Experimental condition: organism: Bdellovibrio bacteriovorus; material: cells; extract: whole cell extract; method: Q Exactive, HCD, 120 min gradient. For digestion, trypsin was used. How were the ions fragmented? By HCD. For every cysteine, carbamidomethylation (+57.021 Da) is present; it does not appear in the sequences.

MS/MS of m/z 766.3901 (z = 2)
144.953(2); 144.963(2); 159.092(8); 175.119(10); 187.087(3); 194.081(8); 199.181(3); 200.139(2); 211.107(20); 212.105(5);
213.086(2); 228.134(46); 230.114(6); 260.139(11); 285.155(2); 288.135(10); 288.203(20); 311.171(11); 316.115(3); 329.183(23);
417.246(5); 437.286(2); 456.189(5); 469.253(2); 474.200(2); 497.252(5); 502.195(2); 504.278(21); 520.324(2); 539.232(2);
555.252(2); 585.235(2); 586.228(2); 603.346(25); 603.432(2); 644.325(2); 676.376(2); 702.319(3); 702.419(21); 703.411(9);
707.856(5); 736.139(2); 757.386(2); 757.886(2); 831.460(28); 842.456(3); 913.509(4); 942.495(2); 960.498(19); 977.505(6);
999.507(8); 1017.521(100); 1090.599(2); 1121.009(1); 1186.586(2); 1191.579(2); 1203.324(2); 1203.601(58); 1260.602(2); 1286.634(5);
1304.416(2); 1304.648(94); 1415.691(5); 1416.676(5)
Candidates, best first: {"VQTWGEEVVSEIR": "secure, 99%"}
Chemical formula: C67H106N18O23
Calculated monoisotopic mass: 1530.7678 Da
Error: -1.4 ppm
Bonds covered: 11 of 12
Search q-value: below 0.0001
Protein: Protein translocase subunit SecE (secE, Q6MJ01)
Species: Bdellovibrio bacteriovorus
Observed mass: 1530.766 Da
Peaks accounted for:
mz,ion
159.092,imm W
175.119,y1
200.139,a2
211.107,b2-17
212.105,int. QT-18
228.134,b2
230.114,int. QT
260.139,int. TW-28
288.135,int. TW
288.203,y2
311.171,b3-18
316.115,int. GEE
329.183,b3
417.246,y3
474.200,int. TWGE
497.252,b4-18
502.195,int. WGEE
504.278,y4
555.252,b5-17
603.346,y5
702.419,y6
707.856,y12-18(2+)
757.386,prec-18(2+)
757.886,prec-18(2+) M+1
831.460,y7
942.495,y8-18
960.498,y8
999.507,y9-18
1017.521,y9
1203.601,y10
1286.634,y11-18
1304.648,y11
1415.691,y12-17